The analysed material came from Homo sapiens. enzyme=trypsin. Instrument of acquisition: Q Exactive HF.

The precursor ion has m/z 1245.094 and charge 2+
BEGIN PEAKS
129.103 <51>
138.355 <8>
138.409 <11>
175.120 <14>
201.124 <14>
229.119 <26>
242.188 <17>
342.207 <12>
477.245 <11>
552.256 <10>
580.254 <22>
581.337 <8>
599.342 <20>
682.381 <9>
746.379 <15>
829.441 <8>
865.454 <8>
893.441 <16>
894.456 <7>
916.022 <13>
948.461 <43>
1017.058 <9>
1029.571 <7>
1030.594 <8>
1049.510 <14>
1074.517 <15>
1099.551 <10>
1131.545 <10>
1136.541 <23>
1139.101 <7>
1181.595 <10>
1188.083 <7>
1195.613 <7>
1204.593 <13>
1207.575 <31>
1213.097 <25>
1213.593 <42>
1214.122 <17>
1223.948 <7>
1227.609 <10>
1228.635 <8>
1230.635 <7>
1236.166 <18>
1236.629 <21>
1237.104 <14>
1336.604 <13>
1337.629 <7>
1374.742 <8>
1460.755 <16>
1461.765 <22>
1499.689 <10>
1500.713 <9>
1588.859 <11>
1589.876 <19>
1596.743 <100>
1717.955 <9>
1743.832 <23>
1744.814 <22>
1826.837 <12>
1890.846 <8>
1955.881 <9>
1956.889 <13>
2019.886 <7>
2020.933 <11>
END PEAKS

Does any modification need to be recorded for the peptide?
Yes, namely oxidation on M6 and carbamidomethylation on C21.

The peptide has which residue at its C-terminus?
R (arginine).

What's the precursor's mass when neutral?
From (m/z − 1.00728) × 2 we get 2488.173 Da.

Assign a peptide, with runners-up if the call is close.
DILKEM[+15.9949]FPYEASTPTGISASC[+57.0215]R, probability 0.99

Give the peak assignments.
{"175.120": "y1", "201.124": "a2", "229.119": "b2", "242.188": "internal LK", "342.207": "b3", "580.254": "y5", "581.337": "b5-H2O", "599.342": "b5", "682.381": "b6-CH4SO", "746.379": "b6", "865.454": "a7", "893.441": "b7", "948.461": "y9", "1049.510": "y10", "1136.541": "y11", "1207.575": "y12", "1213.097": "prec-CH4SO^2", "1213.593": "prec-CH4SO^2 13C", "1499.689": "y14", "1596.743": "y15", "1826.837": "y17-CH4SO", "1890.846": "y17", "1955.881": "y18-CH4SO", "1956.889": "y18-CH4SO 13C", "2019.886": "y18"}

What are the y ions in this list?
y1, y5, y9, y10, y11, y12, y14, y15, y17 and y18.

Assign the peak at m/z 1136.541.
The m/z 1136.541 peak is y11, meaning the last 11 residues (STPTGISASCR), charge 1+.

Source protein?
Lamina-associated polypeptide 2, isoforms beta/gamma (TMPO, P42167), residues 343 to 364.